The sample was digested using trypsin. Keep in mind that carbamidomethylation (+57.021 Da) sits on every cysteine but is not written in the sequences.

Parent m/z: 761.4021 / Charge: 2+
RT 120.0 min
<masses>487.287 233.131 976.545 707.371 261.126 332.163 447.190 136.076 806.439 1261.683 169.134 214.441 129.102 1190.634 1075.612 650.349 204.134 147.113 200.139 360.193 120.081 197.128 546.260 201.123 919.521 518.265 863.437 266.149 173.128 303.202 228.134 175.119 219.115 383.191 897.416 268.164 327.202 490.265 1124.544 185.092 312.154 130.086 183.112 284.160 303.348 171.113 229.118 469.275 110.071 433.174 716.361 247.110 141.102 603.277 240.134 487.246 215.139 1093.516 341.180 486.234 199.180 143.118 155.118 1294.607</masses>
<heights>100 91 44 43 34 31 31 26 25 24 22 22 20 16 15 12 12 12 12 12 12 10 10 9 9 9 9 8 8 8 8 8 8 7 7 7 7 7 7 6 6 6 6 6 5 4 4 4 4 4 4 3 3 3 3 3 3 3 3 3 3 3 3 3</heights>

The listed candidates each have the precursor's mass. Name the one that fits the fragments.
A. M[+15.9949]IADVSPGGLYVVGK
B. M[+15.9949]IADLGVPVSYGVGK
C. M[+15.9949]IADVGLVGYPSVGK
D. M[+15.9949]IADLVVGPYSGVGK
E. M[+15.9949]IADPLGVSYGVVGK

C: M[+15.9949]IADVGLVGYPSVGK.

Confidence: high, 99%
Labelled peaks:
mz,ion
129.102,y1-H2O+
130.086,y1-NH3+
136.076,Y immonium
143.118,int GL-CO
147.113,y1+
171.113,int GL
185.092,int PS
197.128,b2-CH4SO+
204.134,y2+
233.131,a2+
261.126,b2+
266.149,int PSV-H2O
268.164,b3-CH4SO+
284.160,int PSV
303.202,y3+
327.202,int GLVG
332.163,b3+
341.180,int PSVG
383.191,b4-CH4SO+
447.190,b4+
469.275,y5-H2O+
487.287,y5+
518.265,a5+
546.260,b5+
603.277,b6+
650.349,y6+
707.371,y7+
716.361,b7+
806.439,y8+
919.521,y9+
976.545,y10+
1075.612,y11+
1190.634,y12+
1261.683,y13+